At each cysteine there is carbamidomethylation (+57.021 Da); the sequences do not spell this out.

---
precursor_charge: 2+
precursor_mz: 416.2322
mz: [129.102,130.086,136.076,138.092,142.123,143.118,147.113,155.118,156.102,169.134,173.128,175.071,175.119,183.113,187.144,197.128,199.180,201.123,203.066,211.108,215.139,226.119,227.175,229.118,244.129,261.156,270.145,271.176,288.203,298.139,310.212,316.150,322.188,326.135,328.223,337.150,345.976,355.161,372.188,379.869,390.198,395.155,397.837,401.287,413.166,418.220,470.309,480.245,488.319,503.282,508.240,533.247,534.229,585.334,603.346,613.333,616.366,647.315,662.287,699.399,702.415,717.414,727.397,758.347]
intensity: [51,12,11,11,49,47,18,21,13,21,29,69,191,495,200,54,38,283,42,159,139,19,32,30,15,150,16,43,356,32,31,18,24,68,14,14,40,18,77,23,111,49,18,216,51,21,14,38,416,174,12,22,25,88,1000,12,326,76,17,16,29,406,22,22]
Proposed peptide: EVDSIIR
Match probability: 0.90
Lower-ranked matches: EVDSLLR [0.05]
Intensity explained: 51%
Ions assigned, assuming the first: 175.071 internal DS-CO, 175.119 y1, 199.180 internal II-CO, 201.123 a2, 203.066 internal DS, 211.108 b2-H2O, 227.175 internal II, 229.118 b2, 271.176 y2-NH3, 288.203 y2, 316.150 a3, 326.135 b3-H2O, 401.287 y3, 413.166 b4-H2O, 470.309 y4-H2O, 488.319 y4, 585.334 y5-H2O, 603.346 y5, 702.415 y6

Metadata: Proteins were cut into peptides with trypsin. Note that the instrument was Orbitrap Fusion Lumos. The peak lists were processed by MaxQuant, which moves fragments of known charge to their 1+ m/z.